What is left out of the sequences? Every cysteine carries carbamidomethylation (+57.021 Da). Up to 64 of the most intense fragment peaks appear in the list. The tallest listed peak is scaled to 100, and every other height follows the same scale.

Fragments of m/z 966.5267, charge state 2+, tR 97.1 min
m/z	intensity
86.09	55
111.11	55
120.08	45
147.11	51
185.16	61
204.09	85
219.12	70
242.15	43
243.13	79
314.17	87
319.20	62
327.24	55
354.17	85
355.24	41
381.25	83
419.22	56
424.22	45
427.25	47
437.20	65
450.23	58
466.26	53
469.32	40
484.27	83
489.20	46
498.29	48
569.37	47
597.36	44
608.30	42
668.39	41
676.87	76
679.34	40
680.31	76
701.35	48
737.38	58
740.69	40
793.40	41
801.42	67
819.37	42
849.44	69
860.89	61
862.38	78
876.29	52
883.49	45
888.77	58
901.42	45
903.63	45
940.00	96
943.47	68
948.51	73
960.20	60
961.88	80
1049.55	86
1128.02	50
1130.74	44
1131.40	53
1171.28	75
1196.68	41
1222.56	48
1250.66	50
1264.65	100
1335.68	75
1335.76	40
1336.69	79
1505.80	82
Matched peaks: y1+ at 147.11 | y3+ at 319.20 | y4+ at 450.23 | y6+ at 608.30 | y7+ at 679.34 | y9+ at 849.44 | y10+ at 948.51 | y11+ at 1049.55 | y13+ at 1264.65 | y14+ at 1335.68 | y16+ at 1505.80 | b2+ at 243.13 | b3+ at 314.17 | b4+ at 427.25 | b5+ at 484.27 | b6+ at 597.36 | b7+ at 668.39 | b9+ at 883.49 | b12+ at 1196.68 | y10-NH3++ at 466.26 | y17-NH3++ at 801.42 | ALG internal at 242.15 | L/I immonium at 86.09 | y14+ isotope at 1336.69
Proposed peptides:
#1 ELALGLASQTVLGAASMATK, 98%
PTMs: none
Neutral mass: 1931.039 Da
Order not fixed by the main ion series: E1-L2, S8-Q9, A15-S16, A18-T19

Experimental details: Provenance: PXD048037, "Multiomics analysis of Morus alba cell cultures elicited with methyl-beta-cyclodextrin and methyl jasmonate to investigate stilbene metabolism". organism=Morus alba. Experimental condition: material: suspension culture cells; extract: total protein, phenol extraction, tryptic digest. Proteins were subjected to digestion with trypsin. Instrument: 6550 iFunnel Q-TOF LC/MS, CID.